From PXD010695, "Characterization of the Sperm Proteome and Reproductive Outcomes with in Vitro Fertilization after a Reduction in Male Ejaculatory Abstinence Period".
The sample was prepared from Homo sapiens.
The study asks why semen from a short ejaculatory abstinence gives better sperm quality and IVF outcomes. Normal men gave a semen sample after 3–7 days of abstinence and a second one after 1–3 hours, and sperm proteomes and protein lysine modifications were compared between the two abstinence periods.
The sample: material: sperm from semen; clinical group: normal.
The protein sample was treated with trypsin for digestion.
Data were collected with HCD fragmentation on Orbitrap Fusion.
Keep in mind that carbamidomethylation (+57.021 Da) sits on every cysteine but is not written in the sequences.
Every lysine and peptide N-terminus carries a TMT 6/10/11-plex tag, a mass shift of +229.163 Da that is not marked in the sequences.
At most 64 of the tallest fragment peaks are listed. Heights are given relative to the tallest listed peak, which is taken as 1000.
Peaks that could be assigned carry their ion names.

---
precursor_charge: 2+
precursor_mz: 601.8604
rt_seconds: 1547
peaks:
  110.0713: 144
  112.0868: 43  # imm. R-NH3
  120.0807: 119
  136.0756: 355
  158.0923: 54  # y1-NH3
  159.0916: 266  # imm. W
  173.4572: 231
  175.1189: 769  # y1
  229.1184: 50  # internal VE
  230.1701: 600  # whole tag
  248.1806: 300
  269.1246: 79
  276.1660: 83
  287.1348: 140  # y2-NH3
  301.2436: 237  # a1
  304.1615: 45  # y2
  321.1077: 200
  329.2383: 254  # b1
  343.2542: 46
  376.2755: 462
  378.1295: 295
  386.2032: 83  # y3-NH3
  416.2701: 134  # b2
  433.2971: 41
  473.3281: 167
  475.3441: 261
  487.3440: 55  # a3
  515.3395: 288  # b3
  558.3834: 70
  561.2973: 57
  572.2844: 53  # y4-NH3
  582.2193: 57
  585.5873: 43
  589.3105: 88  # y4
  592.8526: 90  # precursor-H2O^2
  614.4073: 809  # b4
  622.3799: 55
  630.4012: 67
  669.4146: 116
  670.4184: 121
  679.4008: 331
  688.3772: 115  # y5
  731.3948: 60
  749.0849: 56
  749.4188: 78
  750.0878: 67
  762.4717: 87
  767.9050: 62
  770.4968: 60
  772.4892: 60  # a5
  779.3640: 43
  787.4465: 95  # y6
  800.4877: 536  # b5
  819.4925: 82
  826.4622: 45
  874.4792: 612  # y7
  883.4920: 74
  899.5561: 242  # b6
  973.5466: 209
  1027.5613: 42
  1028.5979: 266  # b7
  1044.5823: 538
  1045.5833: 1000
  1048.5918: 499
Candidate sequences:
1. VSVVWVER (confidence 99%)
Chemical formula: C53[13C]4H92N13[15N]O14
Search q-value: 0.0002
From protein: Ral GTPase-activating protein subunit beta (RALGAPB, Q86X10)
Location: 1343-1350
Measured neutral mass: 1201.706 Da